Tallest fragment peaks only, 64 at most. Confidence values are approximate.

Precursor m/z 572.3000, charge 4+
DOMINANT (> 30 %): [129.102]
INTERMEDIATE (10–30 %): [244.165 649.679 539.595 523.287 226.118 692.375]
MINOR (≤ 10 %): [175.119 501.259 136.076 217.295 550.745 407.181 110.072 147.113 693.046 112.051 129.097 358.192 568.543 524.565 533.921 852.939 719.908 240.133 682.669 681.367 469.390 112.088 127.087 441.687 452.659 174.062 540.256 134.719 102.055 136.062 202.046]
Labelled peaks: no ion series assigned
Best match: unassigned

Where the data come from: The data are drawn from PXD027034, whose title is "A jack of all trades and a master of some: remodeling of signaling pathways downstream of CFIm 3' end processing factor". Organism of origin: Homo sapiens. Recorded for this sample: material: cultured cells (cell line). Run on Q Exactive HF.